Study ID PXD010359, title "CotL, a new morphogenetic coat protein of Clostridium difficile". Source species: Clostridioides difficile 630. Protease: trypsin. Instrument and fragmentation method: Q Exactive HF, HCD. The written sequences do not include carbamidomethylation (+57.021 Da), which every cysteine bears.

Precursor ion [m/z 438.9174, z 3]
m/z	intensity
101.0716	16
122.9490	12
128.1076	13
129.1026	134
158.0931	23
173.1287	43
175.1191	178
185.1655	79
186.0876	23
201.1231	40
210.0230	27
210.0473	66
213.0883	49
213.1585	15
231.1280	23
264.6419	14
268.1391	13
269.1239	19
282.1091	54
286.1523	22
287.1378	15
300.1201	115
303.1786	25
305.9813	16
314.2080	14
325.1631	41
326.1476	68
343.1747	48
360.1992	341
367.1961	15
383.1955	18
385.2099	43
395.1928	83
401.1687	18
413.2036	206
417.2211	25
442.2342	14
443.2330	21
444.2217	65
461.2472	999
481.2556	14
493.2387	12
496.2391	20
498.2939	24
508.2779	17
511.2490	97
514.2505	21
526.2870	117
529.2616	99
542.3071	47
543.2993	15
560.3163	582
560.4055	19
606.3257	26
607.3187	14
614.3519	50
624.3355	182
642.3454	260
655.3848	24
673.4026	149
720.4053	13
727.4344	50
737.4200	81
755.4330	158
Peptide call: KTPDSLLVTGQR (0.99)
PTMs: none
Formula: C56H99N17O19
Matched intensity: 85%
Backbone bonds with an ion: 9 of 11
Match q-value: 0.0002
Source protein: V-type ATP synthase alpha chain (atpA, Q184E7)
Position in protein: 203-214
Organism: Clostridioides difficile
Observed mass: 1313.730 Da
Explained peaks:
101.0716	16	Imm-Q
122.9490	12	?
128.1076	13	?
129.1026	134	?
158.0931	23	y1-NH3
173.1287	43	SL-CO internal
175.1191	178	y1
185.1655	79	LV-CO internal
186.0876	23	GQ internal
201.1231	40	SL internal
210.0230	27	?
210.0473	66	?
213.0883	49	PD internal
213.1585	15	LV internal
231.1280	23	y4^2
264.6419	14	?
268.1391	13	?
269.1239	19	TGQ-H2O internal
282.1091	54	PDS-H2O internal
286.1523	22	y2-NH3
287.1378	15	TGQ internal
300.1201	115	PDS internal
303.1786	25	y2
305.9813	16	?
314.2080	14	SLL internal
325.1631	41	?
326.1476	68	?
343.1747	48	y3-NH3
360.1992	341	y3
367.1961	15	?
383.1955	18	?
385.2099	43	?
395.1928	83	?
401.1687	18	TPDS internal
413.2036	206	PDSL internal
417.2211	25	?
442.2342	14	b4
443.2330	21	y4-H2O
444.2217	65	y4-NH3
461.2472	999	y4
481.2556	14	?
493.2387	12	?
496.2391	20	?
498.2939	24	?
508.2779	17	?
511.2490	97	b5-H2O
514.2505	21	?
526.2870	117	PDSLL internal
529.2616	99	b5
542.3071	47	y5-H2O
543.2993	15	y10^2
560.3163	582	y5
560.4055	19	?
606.3257	26	?
607.3187	14	?
614.3519	50	a6
624.3355	182	b6-H2O
642.3454	260	b6
655.3848	24	y6-H2O
673.4026	149	y6
720.4053	13	?
727.4344	50	a7
737.4200	81	b7-H2O
755.4330	158	b7